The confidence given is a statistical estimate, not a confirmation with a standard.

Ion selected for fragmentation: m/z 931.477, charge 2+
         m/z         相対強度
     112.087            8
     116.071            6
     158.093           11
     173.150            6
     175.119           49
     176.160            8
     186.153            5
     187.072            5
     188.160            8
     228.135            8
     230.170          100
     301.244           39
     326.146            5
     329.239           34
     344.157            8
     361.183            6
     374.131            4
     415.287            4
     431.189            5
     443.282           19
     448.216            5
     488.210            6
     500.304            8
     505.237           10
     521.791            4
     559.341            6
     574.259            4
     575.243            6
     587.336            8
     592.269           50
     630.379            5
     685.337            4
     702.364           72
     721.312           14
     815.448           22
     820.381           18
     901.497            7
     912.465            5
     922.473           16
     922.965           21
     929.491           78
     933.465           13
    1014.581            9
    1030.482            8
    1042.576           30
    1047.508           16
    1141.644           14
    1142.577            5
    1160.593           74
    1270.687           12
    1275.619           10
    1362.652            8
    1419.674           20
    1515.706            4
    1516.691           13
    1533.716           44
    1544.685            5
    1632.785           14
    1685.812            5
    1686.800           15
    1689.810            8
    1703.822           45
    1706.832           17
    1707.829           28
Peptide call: [TMT6plex]-VNGSDLNIVESGSGER
Confidence: 0.99
Elemental formula: C73[13C]4H129N22[15N]O30 | Calculated monoisotopic mass: 1860.9380 Da | Bond coverage: 14 of 15 | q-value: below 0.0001 | Order not shown by the fragments: G14-E15
Fragment matches: 230.170 is whole tag, 929.491 is b7, 1160.593 is y11, 702.364 is b5, 592.269 is y6, 175.119 is y1, 1533.716 is y15, 301.244 is a1, 329.239 is b1, 1042.576 is b8, 815.448 is b6, 922.965 is p-NH3++, 1419.674 is y14, 443.282 is b2, 820.381 is y8, 1047.508 is y10, 922.473 is p-H2O++, 721.312 is y7, 1141.644 is b9, 1516.691 is y15-NH3, 933.465 is y9, 1270.687 is b10, 158.093 is y1-NH3, 505.237 is y5, 1275.619 is y12, 1014.581 is a8, 1030.482 is y10-NH3, 587.336 is b4, 228.135 is internal LN, 1362.652 is y13, 344.157 is y3-NH3, 112.087 is imm R-NH3, 500.304 is b3, 901.497 is a7, 575.243 is y6-NH3, 559.341 is a4, 488.210 is y5-NH3, 361.183 is y3, 187.072 is internal GE, 431.189 is y4-NH3, 912.465 is b7-NH3, 448.216 is y4, 1142.577 is y11-H2O, 415.287 is a2, 374.131 is internal NGSD, 1515.706 is y15-H2O, 574.259 is y6-H2O, 685.337 is b5-NH3

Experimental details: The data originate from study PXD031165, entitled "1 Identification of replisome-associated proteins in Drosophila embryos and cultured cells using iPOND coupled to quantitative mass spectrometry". The sample analysed here came from Drosophila melanogaster. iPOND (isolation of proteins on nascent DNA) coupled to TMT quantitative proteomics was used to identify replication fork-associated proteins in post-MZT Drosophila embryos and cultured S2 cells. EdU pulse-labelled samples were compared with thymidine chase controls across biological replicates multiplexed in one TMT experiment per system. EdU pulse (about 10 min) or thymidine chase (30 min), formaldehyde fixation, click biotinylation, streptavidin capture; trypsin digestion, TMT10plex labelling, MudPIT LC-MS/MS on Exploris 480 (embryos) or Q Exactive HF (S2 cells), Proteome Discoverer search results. Conditions of this sample: extract: iPOND streptavidin pull-down of EdU-labelled nascent chromatin; multiplexed conditions: EdU pulse and thymidine chase replicates. The digesting enzyme was trypsin. Peptides were fragmented with HCD.